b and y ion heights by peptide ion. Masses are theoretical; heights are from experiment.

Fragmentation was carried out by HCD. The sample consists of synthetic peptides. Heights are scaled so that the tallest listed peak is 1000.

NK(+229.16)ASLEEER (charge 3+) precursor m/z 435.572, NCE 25
175.119;160 y1|236.658;170 b2++|272.176;220 b3++|304.162;150 y2|
315.692;130 b4++|338.169;80 y5++|372.234;20 b5++|381.685;50 y6++|
417.204;30 y7++|433.204;180 y3|472.308;1000 b2|543.345;160 b3|
562.247;630 y4|565.798;20 b8++|595.833;70 y8++|630.377;120 b4|
675.331;580 y5|762.363;680 y6|833.400;230 y7

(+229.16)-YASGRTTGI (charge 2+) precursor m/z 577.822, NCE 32
132.102;210 y1|189.123;570 y2|290.171;290 y3|382.716;1000 b5++|
391.219;80 y4|393.234;740 b1|433.240;320 b6++|464.271;430 b2|
483.764;260 b7++|512.275;540 b8++|551.303;330 b3|604.341;110 y6|
608.324;130 b4|691.373;270 y7|762.410;650 y8|764.425;30 b5

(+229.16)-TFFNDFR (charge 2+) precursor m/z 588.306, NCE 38
175.119;150 y1|322.187;1000 y2|331.218;100 b1|478.286;120 b2|
625.355;70 b3|698.326;20 y5|739.398;70 b4|845.394;30 y6|
854.425;390 b5

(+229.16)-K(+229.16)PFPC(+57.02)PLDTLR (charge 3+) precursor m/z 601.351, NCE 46
175.119;1000 y1|288.203;140 y2|294.218;390 b1++|342.744;140 b2++|
389.251;940 y3|416.278;640 b3++|464.805;30 b4++|544.820;240 b5++|
587.428;430 b1|617.362;90 y5|649.888;20 b7++|684.481;20 b2|
707.402;30 b8++|714.414;410 y6|831.549;70 b3|874.445;90 y7|
971.498;240 y8|1088.633;20 b5|1118.566;50 y9|1215.619;170 y10

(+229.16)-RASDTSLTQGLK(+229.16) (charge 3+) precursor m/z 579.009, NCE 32
245.184;24 y2++|330.187;667 b4++|337.724;24 y4++|376.276;619 y1|
380.711;71 b5++|388.247;48 y5++|424.227;238 b6++|480.769;381 b7++|
489.360;262 y2|531.293;452 b8++|546.381;1000 y3|595.322;428 b9++|
623.833;333 b10++|659.367;48 b4|674.440;405 y4|680.375;119 b11++|
760.415;24 b5|775.488;333 y5|847.447;143 b6|960.531;190 b7|
1061.579;119 b8|1076.651;190 y8

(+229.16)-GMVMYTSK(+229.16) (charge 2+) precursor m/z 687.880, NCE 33
287.192;340 b1|376.276;500 y1|418.232;850 b2|463.308;460 y2|
517.301;1000 b3|564.355;650 y3|648.341;830 b4|727.419;720 y4|
811.404;610 b5|858.459;900 y5|912.452;380 b6|957.528;420 y6|
999.484;160 b7|1088.568;170 y7

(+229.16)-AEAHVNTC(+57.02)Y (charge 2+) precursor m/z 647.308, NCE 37
182.081;20 y1|301.207;50 b1|319.677;960 b4++|342.112;170 y2|
369.211;180 b5++|426.232;360 b6++|430.250;340 b2|443.159;20 y3|
476.756;90 b7++|501.287;1000 b3|556.771;20 b8++|638.346;820 b4|
737.414;130 b5|851.457;60 b6

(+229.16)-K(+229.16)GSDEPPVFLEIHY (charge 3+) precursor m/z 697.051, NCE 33
182.081;10 y1|319.140;680 y2|423.758;370 b4++|432.224;100 y3|
488.279;250 b5++|536.806;230 b6++|557.800;20 y9++|561.267;20 y4|
585.332;80 b7++|587.428;20 b1|634.866;720 b8++|674.351;20 y5|
708.400;860 b9++|764.942;440 b10++|821.419;20 y6|829.464;1000 b11++|
846.509;80 b4|886.006;170 b12++|975.551;110 b5|1017.540;20 y8|
1114.593;40 y9|1268.725;20 b8|1415.793;20 b9

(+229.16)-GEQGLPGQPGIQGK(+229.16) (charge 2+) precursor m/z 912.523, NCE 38
287.192;80 b1|376.276;200 y1|416.234;300 b2|433.297;390 y2|
544.293;270 b3|555.827;20 y9++|561.356;360 y3|601.314;970 b4|
674.440;80 y4|714.398;840 b5|731.461;80 y5|811.451;60 b6|
828.514;1000 y6|868.473;130 b7|996.531;270 b8|1013.594;60 y8|
1110.647;460 y9|1150.605;40 b10|1263.689;30 b11|1280.752;30 y11

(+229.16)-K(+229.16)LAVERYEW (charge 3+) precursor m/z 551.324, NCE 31
205.097;651 y1|294.218;721 b1++|350.760;489 b2++|386.278;1000 b3++|
435.812;605 b4++|500.334;814 b5++|578.384;279 b6++|653.304;395 y4|
724.437;279 b8++|782.347;372 y5|881.415;558 y6|952.452;837 y7|
1065.536;814 y8

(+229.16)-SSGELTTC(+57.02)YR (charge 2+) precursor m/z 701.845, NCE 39
175.119;1000 y1|317.202;333 b1|338.182;238 y2|404.234;143 b2|
461.256;143 b3|498.213;143 y3|590.298;905 b4|599.261;143 y4|
700.308;143 y5|703.382;667 b5|804.430;428 b6|813.392;333 y6|
905.478;190 b7|999.456;143 y8|1065.508;95 b8|1086.488;238 y9|
1228.572;143 b9

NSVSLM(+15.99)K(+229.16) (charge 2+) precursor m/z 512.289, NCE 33
202.082;350 b2|301.151;390 b3|362.217;100 y4++|376.276;420 y1|
388.183;70 b4|411.751;80 y5++|523.311;650 y2|636.395;340 y3|
723.427;1000 y4|822.496;210 y5